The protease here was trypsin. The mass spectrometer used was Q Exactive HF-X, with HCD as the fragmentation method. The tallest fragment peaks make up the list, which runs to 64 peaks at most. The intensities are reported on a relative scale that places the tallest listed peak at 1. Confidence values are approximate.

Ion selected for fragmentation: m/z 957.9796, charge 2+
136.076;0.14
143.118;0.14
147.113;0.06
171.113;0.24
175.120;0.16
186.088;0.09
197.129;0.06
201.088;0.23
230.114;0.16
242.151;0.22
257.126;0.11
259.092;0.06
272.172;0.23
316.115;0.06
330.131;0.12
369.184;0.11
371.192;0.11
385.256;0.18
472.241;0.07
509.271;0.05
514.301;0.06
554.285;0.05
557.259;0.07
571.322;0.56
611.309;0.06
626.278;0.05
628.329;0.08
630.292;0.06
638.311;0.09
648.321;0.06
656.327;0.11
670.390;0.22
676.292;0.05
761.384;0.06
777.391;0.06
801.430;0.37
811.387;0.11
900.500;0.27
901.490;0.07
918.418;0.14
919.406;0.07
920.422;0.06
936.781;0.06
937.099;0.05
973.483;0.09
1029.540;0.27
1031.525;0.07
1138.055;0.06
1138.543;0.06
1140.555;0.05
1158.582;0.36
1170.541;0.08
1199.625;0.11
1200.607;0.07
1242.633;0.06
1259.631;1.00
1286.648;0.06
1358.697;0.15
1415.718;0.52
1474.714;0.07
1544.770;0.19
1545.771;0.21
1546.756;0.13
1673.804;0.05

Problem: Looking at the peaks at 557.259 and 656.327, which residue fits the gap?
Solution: Observed difference: 99.068. Matching residue: valine (V). Residue mass: 99.068.

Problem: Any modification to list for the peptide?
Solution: No modification to report.

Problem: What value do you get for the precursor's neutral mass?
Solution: 1913.945 Da, where the mass equals 2 times (m/z − 1.00728).

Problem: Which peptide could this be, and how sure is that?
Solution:
1) GLAEEGVTEEVMVGELPR: 99%

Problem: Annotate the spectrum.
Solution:
y11 1259.631
y5 571.322
y13 1415.718
y7 801.430
y10 1158.582
y8 900.500
y9 1029.540
b2 171.113
AE internal 201.088
y2 272.172
y6 670.390
b3 242.151
y14 13C 1545.771
y14 1544.770
y3 385.256
y1 175.120
y12 1358.697
a2 143.118
AEE internal 330.131
b4 371.192
b7 656.327
b7-18 638.311
a7 628.329
b6 557.259
EEG internal 316.115
y4 514.301
EE internal 259.092
y15 1673.804

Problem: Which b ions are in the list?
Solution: b2, b3, b4, b6 and b7.

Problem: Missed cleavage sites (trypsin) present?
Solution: No missed cleavages.

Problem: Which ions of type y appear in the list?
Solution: y1, y2, y3, y4, y5, y6, y7, y8, y9, y10, y11, y12, y13, y14 and y15.

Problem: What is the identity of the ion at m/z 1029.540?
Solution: m/z 1029.540 is identified as y9, representing the last 9 residues (EVMVGELPR), charge 1+.